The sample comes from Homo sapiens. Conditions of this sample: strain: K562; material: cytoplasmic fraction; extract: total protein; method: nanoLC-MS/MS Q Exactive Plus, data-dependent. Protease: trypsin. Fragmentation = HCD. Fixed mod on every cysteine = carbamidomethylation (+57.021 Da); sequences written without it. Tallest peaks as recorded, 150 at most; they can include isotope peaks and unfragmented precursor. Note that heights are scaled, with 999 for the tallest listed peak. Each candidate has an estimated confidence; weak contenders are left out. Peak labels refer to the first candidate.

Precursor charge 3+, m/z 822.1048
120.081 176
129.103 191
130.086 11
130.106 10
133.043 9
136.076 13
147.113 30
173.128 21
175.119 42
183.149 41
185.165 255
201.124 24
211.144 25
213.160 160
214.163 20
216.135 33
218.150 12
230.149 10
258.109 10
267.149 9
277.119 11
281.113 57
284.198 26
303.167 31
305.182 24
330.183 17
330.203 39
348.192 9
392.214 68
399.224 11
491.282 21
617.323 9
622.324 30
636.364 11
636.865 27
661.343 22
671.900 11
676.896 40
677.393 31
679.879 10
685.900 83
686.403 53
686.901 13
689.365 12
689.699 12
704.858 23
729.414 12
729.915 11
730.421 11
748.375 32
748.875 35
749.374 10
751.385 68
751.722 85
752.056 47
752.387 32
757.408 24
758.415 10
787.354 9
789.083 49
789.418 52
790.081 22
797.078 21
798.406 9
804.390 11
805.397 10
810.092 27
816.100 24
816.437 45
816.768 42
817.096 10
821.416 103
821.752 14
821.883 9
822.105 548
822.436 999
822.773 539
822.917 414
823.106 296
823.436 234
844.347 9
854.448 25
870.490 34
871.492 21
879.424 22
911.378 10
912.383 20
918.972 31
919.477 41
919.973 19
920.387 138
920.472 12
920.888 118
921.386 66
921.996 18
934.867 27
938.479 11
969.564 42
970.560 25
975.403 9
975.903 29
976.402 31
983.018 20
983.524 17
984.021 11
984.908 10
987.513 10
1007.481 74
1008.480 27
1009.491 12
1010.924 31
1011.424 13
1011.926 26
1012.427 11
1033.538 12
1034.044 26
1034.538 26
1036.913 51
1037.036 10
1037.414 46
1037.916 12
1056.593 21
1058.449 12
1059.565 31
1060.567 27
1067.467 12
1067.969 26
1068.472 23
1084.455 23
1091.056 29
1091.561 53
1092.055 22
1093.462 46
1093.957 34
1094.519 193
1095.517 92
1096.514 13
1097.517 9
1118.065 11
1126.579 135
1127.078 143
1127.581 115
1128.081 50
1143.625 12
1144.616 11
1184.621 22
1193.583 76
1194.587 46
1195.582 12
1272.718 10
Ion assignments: 129.103 -> y1-H2O, 130.086 -> y1-NH3, 130.106 -> y1-H2O iso1, 147.113 -> y1, 185.165 -> a2, 201.124 -> y2-NH3, 213.160 -> b2, 214.163 -> b2 iso1, 216.135 -> int. SK, 218.150 -> y2, 230.149 -> int. TK, 258.109 -> int. QE, 284.198 -> b3, 303.167 -> int. SSK, 305.182 -> y3, 392.214 -> y4, 399.224 -> b4, 491.282 -> y5, 622.324 -> y6, 636.364 -> b12(2+), 661.343 -> y13(2+), 676.896 -> b13-H2O(2+), 677.393 -> b13-H2O(2+) iso1, 685.900 -> b13(2+), 686.403 -> b13(2+) iso1, 686.901 -> b13(2+) iso2, 704.858 -> y14(2+), 729.414 -> b14(2+), 729.915 -> b14(2+) iso1, 730.421 -> b14(2+) iso2, 748.375 -> y15(2+), 748.875 -> y15(2+) iso1, 749.374 -> y15(2+) iso2, 751.385 -> y22(3+), 751.722 -> y22(3+) iso1, 752.056 -> y22(3+) iso2, 752.387 -> y22(3+) iso3, 757.408 -> b7, 758.415 -> b7 iso1, 789.083 -> y23(3+), 789.418 -> y23(3+) iso1, 816.100 -> prec-H2O(3+), 816.437 -> prec-H2O(3+) iso1, 816.768 -> prec-H2O(3+) iso2, 817.096 -> prec-H2O(3+) iso3, 822.105 -> prec(3+), 822.436 -> prec(3+) iso1, 822.773 -> prec(3+) iso2, 823.106 -> prec(3+) iso3, 854.448 -> y17(2+), 870.490 -> b8, 871.492 -> b8 iso1, 879.424 -> y8, 918.972 -> y18(2+), 919.477 -> y18(2+) iso1, 919.973 -> y18(2+) iso2, 920.472 -> y18(2+) iso3, 921.996 -> b18(2+), 969.564 -> b9, 970.560 -> b9 iso1, 983.018 -> y19(2+), 983.524 -> y19(2+) iso1, 984.021 -> y19(2+) iso2, 987.513 -> b19(2+), 1007.481 -> y10, 1008.480 -> y10 iso1, 1009.491 -> y10 iso2, 1033.538 -> y20(2+), 1034.044 -> y20(2+) iso1, 1034.538 -> y20(2+) iso2, 1056.593 -> b10, 1091.056 -> y21(2+), 1091.561 -> y21(2+) iso1, 1092.055 -> y21(2+) iso2, 1094.519 -> y11, 1095.517 -> y11 iso1, 1096.514 -> y11 iso2, 1097.517 -> y11 iso3, 1118.065 -> y22-NH3(2+), 1126.579 -> y22(2+), 1127.078 -> y22(2+) iso1, 1127.581 -> y22(2+) iso2, 1128.081 -> y22(2+) iso3, 1143.625 -> b11, 1193.583 -> y12, 1194.587 -> y12 iso1, 1195.582 -> y12 iso2
What it could be:
1. VLADTKELVSSKVSGAQEMVSSAK (confident, 99%)
Modifications: none | Theoretical neutral mass: 2463.2891 Da | Error: +1.4 ppm | Explained intensity: 71%